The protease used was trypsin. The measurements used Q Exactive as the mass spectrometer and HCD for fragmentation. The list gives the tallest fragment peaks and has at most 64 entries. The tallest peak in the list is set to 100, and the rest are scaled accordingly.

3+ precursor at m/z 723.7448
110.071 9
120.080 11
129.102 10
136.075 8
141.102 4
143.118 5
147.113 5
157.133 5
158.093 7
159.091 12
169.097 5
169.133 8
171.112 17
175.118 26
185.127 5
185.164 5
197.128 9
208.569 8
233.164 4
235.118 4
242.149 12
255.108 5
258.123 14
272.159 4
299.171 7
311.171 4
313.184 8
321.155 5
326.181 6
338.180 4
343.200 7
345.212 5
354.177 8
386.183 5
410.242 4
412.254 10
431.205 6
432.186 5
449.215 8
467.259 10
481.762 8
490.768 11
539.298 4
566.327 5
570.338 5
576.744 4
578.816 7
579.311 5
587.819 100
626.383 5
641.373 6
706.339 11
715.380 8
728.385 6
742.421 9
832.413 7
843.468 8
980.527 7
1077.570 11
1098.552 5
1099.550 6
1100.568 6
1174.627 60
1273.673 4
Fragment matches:
110.071 imm(H)
141.102 internal PA-CO
143.118 a2
158.093 y1-NH3
169.097 internal PA
169.133 internal VP-CO
171.112 b2
175.118 y1
197.128 internal VP
235.118 internal PH
242.149 b3
299.171 b4
313.184 internal LQA
326.181 y3-NH3
412.254 internal VLQA
467.259 b6-H2O
481.762 y10-H2O 2+
490.768 y10 2+
539.298 y11 2+
566.327 b7-H2O
570.338 y6
578.816 y12-H2O 2+
579.311 y12-NH3 2+
587.819 y12 2+
641.373 y7
728.385 y15-NH3 2+
742.421 y8
843.468 y9
980.527 y10
1077.570 y11
1174.627 y12
Suggested sequence: IGAGSVVLQAVPPHTTAAGVPAR (confidence 0.99)
Mods: none
Mass error: +2.8 ppm
Bonds covered: 11 of 22
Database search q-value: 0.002
Residues whose order the peaks leave open: I1-G2, S5-V11, A18-A22